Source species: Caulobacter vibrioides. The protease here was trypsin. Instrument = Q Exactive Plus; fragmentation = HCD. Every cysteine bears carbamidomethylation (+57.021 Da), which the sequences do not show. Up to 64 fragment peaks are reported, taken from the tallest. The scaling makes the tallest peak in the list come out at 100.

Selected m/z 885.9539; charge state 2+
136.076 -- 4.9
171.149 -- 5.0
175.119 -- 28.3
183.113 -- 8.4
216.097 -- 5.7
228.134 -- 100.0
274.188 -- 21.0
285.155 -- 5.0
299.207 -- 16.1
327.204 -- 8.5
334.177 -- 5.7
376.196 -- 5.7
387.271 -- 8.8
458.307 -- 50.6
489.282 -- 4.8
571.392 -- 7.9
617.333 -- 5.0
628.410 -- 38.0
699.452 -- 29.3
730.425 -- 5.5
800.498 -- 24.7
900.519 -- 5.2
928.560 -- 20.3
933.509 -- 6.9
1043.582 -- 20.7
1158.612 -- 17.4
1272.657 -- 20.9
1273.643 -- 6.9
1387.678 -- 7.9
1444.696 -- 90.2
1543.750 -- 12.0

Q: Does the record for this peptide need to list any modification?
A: Negative.

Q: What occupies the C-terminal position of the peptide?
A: That is arginine (R).

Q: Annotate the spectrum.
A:
y1 +R 175.119
y2 +V 274.188
y3 +I 387.271
y4 +A 458.307
y5 +I 571.392
y6 +G 628.410
y7 +A 699.452
y8 +T 800.498
y9 +Q 928.560
y10 +D 1043.582
y11 +D 1158.612
y12 +N 1272.657
y13 +D 1387.678
y14 +G 1444.696
b3 +AGV 228.134
b4 +V 327.204
a4 299.207

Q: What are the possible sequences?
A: AGVVGDNDDQTAGIAIVR
How sure: very high, 99%

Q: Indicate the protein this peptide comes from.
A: Chaperonin GroEL (groEL, B8H163), residues 427 to 444.

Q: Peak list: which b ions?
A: b3 and b4.